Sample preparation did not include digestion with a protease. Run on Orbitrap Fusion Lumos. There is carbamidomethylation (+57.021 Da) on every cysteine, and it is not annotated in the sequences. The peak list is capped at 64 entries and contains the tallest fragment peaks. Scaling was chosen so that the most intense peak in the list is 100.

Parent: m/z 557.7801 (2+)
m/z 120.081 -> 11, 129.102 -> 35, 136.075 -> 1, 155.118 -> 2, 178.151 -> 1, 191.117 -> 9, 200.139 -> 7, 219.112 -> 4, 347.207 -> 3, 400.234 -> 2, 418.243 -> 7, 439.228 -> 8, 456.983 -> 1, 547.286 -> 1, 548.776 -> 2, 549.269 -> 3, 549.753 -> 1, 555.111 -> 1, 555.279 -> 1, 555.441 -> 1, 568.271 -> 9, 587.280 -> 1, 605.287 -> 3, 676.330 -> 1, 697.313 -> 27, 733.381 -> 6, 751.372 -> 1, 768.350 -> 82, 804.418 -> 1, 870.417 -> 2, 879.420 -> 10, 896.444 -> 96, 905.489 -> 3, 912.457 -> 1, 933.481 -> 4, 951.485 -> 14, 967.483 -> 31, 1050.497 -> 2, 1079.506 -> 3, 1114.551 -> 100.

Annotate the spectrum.
F immonium at 120.081, Y immonium at 136.075, a2+ at 191.117, internal AK at 200.139, b2+ at 219.112, b3+ at 347.207, b4-H2O+ at 400.234, b4+ at 418.243, y3+ at 439.228, b5+ at 547.286, p-H2O++ at 548.776, p-NH3++ at 549.269, y4+ at 568.271, b6+ at 676.330, y5+ at 697.313, y6+ at 768.350, y7-NH3+ at 879.420, y7+ at 896.444, b8+ at 933.481, y8+ at 967.483, p+ at 1114.551

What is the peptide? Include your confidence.
FAKAEETRY - 0.99

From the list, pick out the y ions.
y3, y4, y5, y6, y7 and y8.

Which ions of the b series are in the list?
b2, b3, b4, b5, b6 and b8.

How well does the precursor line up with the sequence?
Compared with the calculated m/z (557.7800), the error amounts to +0.2 ppm.

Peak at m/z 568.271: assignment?
m/z 568.271 corresponds to y4+, i.e. the last 4 residues (ETRY), charge 1+.